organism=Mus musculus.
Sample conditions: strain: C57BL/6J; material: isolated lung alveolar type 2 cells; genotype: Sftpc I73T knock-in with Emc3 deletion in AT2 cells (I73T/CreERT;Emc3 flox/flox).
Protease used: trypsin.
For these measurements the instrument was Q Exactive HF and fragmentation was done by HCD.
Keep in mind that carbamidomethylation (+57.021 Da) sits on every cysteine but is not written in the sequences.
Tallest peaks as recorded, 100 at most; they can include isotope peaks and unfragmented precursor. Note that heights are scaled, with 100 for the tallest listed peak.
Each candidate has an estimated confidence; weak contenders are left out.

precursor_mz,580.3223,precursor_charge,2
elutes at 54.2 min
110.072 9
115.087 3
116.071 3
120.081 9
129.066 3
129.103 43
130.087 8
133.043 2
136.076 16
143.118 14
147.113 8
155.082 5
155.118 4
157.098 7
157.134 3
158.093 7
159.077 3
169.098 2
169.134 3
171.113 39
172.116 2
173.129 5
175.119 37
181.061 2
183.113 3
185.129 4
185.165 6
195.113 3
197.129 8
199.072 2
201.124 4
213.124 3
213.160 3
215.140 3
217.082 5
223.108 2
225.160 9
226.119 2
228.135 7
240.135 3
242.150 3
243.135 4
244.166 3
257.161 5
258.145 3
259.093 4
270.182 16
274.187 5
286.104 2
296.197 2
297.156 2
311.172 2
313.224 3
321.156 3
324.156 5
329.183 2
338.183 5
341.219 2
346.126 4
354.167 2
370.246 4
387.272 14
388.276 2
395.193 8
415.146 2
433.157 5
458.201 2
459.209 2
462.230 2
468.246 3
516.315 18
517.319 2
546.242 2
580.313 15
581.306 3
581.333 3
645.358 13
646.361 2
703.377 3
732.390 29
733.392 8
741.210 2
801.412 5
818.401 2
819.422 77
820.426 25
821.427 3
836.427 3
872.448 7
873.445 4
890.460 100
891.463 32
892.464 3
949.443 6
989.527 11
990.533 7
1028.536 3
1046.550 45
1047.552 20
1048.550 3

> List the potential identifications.
* IGVASSEELVR [99%]

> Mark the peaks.
y1 175.119, y2 274.187, y3 387.272, y4 516.315, y5 645.358, y6 732.390, y7 819.422, y8 890.460, y9 989.527, y10 1046.550, b2 171.113, b3 270.182, b4 341.219, y1-17 158.093, y2-17 257.161, y3-17 370.246, y7-18 801.412, y8-18 872.448, y10-18 1028.536, a2 143.118, a4 313.224, int(GV-28) 129.103, int(GV) 157.098, int(AS) 159.077, int(LV-28) 185.165, int(SE-18) 199.072, int(LV) 213.160, int(EL-28) 215.140, int(SE) 217.082, int(GVA) 228.135, int(VAS-18) 240.135, int(EL) 243.135, int(VAS) 258.145, int(EE) 259.093, int(SEE) 346.126, int(SSEE) 433.157, int(SEEL) 459.209, b2 iso1 172.116, y3 iso1 388.276, y4 iso1 517.319, y5 iso1 646.361, y6 iso1 733.392, y7 iso1 820.426, y7 iso2 821.427, y8-18 iso1 873.445, y8 iso1 891.463, y8 iso2 892.464, y9 iso1 990.533, y10 iso1 1047.552, y10 iso2 1048.550

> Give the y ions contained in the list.
y1, y2, y3, y4, y5, y6, y7, y8, y9 and y10.

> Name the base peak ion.
The peak at m/z 890.460 belongs to y8, i.e. the last 8 residues (ASSEELVR), charge 1+.

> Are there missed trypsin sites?
No.